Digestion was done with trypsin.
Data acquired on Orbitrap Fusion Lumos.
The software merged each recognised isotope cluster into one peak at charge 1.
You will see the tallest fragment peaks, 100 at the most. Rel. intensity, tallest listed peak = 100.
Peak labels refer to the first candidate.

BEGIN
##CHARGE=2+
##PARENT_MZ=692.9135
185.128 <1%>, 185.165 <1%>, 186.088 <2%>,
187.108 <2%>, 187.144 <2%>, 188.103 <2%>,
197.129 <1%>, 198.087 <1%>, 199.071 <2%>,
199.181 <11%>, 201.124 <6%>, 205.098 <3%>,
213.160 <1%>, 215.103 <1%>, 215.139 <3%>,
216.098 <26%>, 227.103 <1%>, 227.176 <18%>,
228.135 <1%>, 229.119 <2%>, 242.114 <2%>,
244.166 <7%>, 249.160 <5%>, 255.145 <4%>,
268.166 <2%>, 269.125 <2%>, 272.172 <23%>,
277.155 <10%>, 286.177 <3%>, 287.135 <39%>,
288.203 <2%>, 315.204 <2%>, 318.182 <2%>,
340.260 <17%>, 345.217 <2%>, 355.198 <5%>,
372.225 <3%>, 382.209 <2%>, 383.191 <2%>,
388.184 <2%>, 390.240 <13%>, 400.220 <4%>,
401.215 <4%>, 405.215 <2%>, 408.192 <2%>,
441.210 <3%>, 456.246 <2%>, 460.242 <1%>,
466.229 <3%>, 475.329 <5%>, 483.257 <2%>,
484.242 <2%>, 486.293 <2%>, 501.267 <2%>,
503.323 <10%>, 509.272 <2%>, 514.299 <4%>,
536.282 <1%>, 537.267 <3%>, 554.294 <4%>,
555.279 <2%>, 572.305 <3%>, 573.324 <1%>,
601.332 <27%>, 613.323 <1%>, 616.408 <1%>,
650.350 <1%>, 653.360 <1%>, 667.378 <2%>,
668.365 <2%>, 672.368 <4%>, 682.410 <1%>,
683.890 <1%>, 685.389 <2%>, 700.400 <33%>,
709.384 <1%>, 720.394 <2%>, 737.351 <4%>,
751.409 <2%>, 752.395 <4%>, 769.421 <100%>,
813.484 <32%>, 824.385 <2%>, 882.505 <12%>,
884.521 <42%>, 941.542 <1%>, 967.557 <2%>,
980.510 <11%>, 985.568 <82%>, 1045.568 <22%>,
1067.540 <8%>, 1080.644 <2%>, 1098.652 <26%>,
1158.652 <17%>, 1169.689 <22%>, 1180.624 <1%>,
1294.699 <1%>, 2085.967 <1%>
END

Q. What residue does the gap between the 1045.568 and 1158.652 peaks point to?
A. They sit 113.084 apart, and that matches leucine or isoleucine (L/I) (residue mass 113.084).

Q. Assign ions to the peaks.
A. 199.18 (a2), 227.18 (b2), 288.20 (y2), 340.26 (b3), 390.24 (int(IIY)), 400.22 (y3-NH3), 475.33 (a4), 503.32 (b4), 616.41 (b5), 672.37 (y6), 751.41 (y7-H2O), 752.40 (y7-NH3), 769.42 (y7), 882.51 (y8), 1045.57 (y9), 1158.65 (y10)

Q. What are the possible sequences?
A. IIIYIPPTGELR, 99%